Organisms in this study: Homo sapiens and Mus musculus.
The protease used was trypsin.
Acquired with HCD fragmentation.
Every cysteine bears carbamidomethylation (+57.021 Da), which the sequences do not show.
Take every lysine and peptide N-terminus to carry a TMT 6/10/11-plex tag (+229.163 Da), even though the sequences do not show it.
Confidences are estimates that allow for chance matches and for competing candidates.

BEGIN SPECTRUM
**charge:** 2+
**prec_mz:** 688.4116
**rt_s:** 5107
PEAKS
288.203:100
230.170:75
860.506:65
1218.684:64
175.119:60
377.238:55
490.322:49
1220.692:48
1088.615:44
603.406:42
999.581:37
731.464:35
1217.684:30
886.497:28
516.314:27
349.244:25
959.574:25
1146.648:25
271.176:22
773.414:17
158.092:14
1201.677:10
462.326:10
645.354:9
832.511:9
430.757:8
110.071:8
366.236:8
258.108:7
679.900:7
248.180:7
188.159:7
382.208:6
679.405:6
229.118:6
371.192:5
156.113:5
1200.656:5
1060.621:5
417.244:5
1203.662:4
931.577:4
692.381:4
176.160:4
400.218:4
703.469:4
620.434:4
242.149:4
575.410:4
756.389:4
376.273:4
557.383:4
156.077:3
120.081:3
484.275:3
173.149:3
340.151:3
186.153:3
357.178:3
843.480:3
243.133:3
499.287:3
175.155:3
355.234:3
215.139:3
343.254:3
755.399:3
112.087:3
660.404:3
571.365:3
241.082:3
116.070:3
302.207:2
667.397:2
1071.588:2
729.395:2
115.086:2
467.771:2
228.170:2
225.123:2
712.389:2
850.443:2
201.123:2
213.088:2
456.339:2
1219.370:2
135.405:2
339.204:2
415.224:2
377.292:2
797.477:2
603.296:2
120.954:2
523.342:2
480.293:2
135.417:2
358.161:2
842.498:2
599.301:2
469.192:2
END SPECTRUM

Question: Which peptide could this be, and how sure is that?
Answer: FLLQEVELR
Assignment confidence: 0.99
Other contenders: nothing close

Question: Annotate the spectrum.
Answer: 112.087 imm(R-NH3) | 120.081 imm(F) | 158.092 y1-NH3 | 175.119 y1 | 201.123 int EV-CO | 215.139 int EL-CO | 225.123 int EL-H2O | 229.118 int EV | 230.170 cleaved tag | 242.149 int LQ | 243.133 int EL | 258.108 int QE | 271.176 y2-NH3 | 288.203 y2 | 340.151 int EVE-H2O | 349.244 a1 | 355.234 int LLQ | 357.178 int QEV | 358.161 int EVE | 371.192 int LQE | 377.238 b1 | 400.218 y3-NH3 | 417.244 y3 | 462.326 a2 | 484.275 int LLQE | 490.322 b2 | 499.287 y4-NH3 | 516.314 y4 | 575.410 a3 | 603.406 b3 | 645.354 y5 | 679.405 precursor-H2O++ | 679.900 precursor-NH3++ | 703.469 a4 | 731.464 b4 | 755.399 y6-H2O | 756.389 y6-NH3 | 773.414 y6 | 832.511 a5 | 842.498 b5-H2O | 843.480 b5-NH3 | 860.506 b5 | 886.497 y7 | 931.577 a6 | 959.574 b6 | 999.581 y8 | 1060.621 a7 | 1071.588 b7-NH3 | 1088.615 b7

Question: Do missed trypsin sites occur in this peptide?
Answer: No.

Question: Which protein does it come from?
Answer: Zinc finger CCCH-type antiviral protein 1-like (Zc3hav1l, Q8BFR1, Mus musculus), residues 49 to 57.

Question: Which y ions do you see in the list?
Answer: y1, y2, y3, y4, y5, y6, y7 and y8.

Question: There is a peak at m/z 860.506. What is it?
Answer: Peak at m/z 860.506, assigned b5: the first 5 residues (FLLQE), charge 1+.